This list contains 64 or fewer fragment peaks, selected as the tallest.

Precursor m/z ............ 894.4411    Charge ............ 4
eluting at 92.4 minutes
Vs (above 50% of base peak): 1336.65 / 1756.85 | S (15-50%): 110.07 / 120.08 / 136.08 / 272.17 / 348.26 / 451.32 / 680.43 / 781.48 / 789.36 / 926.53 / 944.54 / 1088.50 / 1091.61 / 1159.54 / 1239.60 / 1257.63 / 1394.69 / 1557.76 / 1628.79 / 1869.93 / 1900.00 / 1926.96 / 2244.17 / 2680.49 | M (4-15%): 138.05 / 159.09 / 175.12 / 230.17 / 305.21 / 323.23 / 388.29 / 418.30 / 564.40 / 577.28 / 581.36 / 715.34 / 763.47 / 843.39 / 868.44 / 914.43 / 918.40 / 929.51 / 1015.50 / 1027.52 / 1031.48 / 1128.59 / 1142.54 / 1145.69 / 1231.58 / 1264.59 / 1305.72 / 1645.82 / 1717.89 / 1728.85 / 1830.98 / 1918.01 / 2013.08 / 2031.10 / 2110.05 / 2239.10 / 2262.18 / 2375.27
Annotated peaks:
110.07: immonium H
120.08: immonium F
136.08: immonium Y
175.12: y(1)
272.17: y(2)
305.21: tag ion
715.34: y(6)
843.39: y(7)
868.44: b(5)
914.43: y(8)
1015.50: b(6)
1027.52: y(9)
1128.59: b(7)
1142.54: y(10)
1239.60: y(11)
1257.63: b(8)
1336.65: y(12)
1394.69: b(9)
1557.76: b(10)
1628.79: b(11)
1728.85: a(12)
1756.85: b(12)
1869.93: b(13)
1926.96: b(14)
2239.10: b(17)
Possible sequences:
* [TMTpro]-DYLGDFIEHYAQLGPSQPPDLAQAQDEPR (99%)
Modified residues: a TMTpro tag on the N-terminus
Chemical formula: C153[13C]7H237N39[15N]2O52
Error: +0.5 ppm
Backbone bonds with an ion: 19 of 28
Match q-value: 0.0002
Order taken from the database: D1-D5, P15-Q17, A24-E27

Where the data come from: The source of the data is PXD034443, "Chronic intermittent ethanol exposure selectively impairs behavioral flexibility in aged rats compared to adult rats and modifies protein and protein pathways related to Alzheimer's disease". The sample originates from Rattus norvegicus. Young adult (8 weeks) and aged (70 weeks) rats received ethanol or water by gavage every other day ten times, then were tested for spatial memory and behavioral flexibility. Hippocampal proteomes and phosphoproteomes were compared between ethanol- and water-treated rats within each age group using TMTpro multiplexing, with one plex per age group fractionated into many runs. Sample conditions: material: hippocampus; time: aged (70 weeks old at start); tmt mix: ethanol gavage and water gavage rats; fraction: 23. The digest was prepared with trypsin. Which instrument? Q Exactive HF.